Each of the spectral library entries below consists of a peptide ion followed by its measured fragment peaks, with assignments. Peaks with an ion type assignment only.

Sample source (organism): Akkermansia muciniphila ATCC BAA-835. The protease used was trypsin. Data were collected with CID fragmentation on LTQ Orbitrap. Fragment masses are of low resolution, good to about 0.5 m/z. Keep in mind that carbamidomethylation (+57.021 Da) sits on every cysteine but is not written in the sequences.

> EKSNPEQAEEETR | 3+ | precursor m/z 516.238
276.2 ... 232 [y2]
398.2 ... 999 [b7-H2O 2+]
405.2 ... 327 [y3]
407.4 ... 231 [b7 2+]
443.1 ... 160 [b8 2+]
507.1 ... 944 [b9 2+]
534.3 ... 684 [y4]
544.9 ... 824 [y9 2+]
572.1 ... 179 [b10 2+]
627.3 ... 163 [b11-H2O 2+]
663.4 ... 307 [y5]
734.2 ... 834 [y6]
862.4 ... 696 [y7]
P(correct): 0.99

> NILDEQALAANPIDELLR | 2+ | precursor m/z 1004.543
645.4 ... 59 [y5]
696.1 ... 29 [b6-NH3]
713.0 ... 74 [b6]
766.4 ... 30 [b7-H2O]
767.2 ... 77 [b7-NH3]
784.2 ... 157 [b7]
785.4 ... 36 [b7 13C]
855.5 ... 394 [y7]
856.5 ... 108 [y7 13C]
880.3 ... 225 [b8-NH3]
881.2 ... 43 [b8-NH3 13C]
891.0 ... 91 [y16 2+]
897.2 ... 320 [b8]
898.3 ... 88 [b8 13C]
968.2 ... 429 [b9]
969.4 ... 999 [y8]
1039.3 ... 694 [b10]
1040.4 ... 767 [y9]
1041.5 ... 170 [y9 13C]
1111.5 ... 515 [y10]
1112.5 ... 185 [y10 13C]
1153.1 ... 316 [b11]
1224.5 ... 143 [y11]
1225.4 ... 99 [y11 13C]
1295.5 ... 127 [y12]
1296.6 ... 41 [y12 13C]
1363.4 ... 96 [b13]
1364.3 ... 53 [b13 13C]
1423.7 ... 40 [y13]
1667.8 ... 40 [y15]
P(correct): 0.99